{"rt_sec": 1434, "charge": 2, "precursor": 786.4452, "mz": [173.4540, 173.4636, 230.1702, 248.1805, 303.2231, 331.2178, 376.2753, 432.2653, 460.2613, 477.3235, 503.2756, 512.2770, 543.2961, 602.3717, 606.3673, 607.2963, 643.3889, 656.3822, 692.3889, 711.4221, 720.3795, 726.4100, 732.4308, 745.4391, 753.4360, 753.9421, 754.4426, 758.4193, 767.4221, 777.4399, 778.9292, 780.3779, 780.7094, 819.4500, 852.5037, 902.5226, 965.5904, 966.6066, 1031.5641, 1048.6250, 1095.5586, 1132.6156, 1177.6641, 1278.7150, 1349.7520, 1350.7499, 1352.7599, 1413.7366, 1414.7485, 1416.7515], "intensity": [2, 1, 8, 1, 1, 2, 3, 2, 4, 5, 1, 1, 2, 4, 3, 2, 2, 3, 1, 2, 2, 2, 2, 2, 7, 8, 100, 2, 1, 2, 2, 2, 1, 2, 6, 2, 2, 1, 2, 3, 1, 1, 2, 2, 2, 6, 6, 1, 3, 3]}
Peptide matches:
1. (+229.16)-TEM(+15.99)IVFETK(+229.16) (0.99)
Mods: a TMT 6/10/11-plex tag on the N-terminus, oxidation on M3 and a TMT 6/10/11-plex tag on K9
Precursor error: +4.8 ppm
Explained intensity: 73%
Bonds covered: 8 of 8
Protein's organism: Homo sapiens
Stretches of unproven order: none
Annotated peaks: 376.2753: y1, 477.3235: y2, 606.3673: y3, 753.4360: y4, 852.5037: y5, 965.5904: y6, 331.2178: b1, 460.2613: b2, 607.2963: b3, 720.3795: b4, 819.4500: b5, 1095.5586: b7, 1048.6250: y7-CH4SO, 1177.6641: y8-CH4SO, 543.2961: b3-CH4SO, 656.3822: b4-CH4SO, 902.5226: b6-CH4SO, 1031.5641: b7-CH4SO, 1132.6156: b8-CH4SO, 303.2231: a1, 432.2653: a2, 692.3889: a4, 754.4426: precursor-CH4SO^2, 777.4399: precursor-H2O^2, 230.1702: tag ion

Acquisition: This one is from Homo sapiens. Experimental condition: material: sperm from semen; clinical group: normal. For digestion, trypsin was used. The mass spectrometer used was Orbitrap Fusion, with HCD as the fragmentation method.